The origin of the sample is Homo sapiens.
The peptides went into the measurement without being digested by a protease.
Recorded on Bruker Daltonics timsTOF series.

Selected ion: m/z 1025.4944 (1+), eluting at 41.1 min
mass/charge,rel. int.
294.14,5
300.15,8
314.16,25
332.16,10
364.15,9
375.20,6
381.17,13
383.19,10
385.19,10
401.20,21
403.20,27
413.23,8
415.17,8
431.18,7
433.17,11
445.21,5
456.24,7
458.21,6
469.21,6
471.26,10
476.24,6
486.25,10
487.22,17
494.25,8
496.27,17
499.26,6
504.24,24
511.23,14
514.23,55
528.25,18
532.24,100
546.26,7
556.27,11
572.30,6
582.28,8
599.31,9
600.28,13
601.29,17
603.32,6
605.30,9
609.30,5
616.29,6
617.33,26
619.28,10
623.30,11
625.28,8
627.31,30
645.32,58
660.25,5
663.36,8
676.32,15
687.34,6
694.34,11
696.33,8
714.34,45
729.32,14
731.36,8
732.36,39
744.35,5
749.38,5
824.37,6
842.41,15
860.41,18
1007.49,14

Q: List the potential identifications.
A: MTVAEISQF
Probability: 99%

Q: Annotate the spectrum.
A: 294.14 y2, 300.15 int(VAE), 332.16 b3, 375.20 a4, 381.17 y3, 385.19 b4-H2O, 401.20 int(TVAE), 403.20 b4, 413.23 int(VAEI), 458.21 int(EISQ), 476.24 y4-H2O, 494.25 y4, 504.24 a5, 514.23 b5-H2O, 532.24 b5, 617.33 a6, 623.30 y5, 627.31 b6-H2O, 645.32 b6, 676.32 y6-H2O, 694.34 y6, 714.34 b7-H2O, 732.36 b7, 842.41 b8-H2O, 860.41 b8, 1007.49 precursor-H2O

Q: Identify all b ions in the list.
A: b3, b4, b5, b6, b7 and b8.